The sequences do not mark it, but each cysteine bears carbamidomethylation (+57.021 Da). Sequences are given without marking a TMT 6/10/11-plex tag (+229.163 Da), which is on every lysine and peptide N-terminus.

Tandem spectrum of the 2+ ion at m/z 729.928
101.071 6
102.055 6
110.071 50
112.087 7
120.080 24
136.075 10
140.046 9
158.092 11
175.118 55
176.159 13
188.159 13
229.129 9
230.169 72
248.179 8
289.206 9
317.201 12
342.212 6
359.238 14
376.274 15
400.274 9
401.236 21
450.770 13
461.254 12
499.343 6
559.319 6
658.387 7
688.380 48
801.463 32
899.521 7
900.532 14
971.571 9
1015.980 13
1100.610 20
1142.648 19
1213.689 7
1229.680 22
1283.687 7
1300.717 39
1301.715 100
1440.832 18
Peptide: SGSVQIVAELAR - confident
Calculated mass: 1457.8405 Da | Explained intensity: 50% | From protein: Dehydrogenase/reductase SDR family member 1 (NEMVEDRAFT_v1g172704, A7SP30) | Residues the ladder does not order: G2-S3
What each peak is: 175.118 [y1+]; 359.238 [y3+]; 559.319 [y5+]; 658.387 [y6+]; 899.521 [y8+]; 1142.648 [y11+]; 317.201 [b1+]; 461.254 [b3+]; 688.380 [b5+]; 801.463 [b6+]; 900.532 [b7+]; 971.571 [b8+]; 1100.610 [b9+]; 1213.689 [b10+]; 158.092 [y1-NH3+]; 229.129 [y2-NH3+]; 342.212 [y3-NH3+]; 289.206 [a1+]; 101.071 [Imm-Q]; 102.055 [Imm-E]; 112.087 [Imm-R-NH3]; 230.169 [intact tag]

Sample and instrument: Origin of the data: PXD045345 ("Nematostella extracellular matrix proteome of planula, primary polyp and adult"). Taxonomy: Nematostella vectensis. The sample: material: decellularized mesoglea (extracellular matrix). Digestion enzyme: trypsin. Recorded on Q Exactive.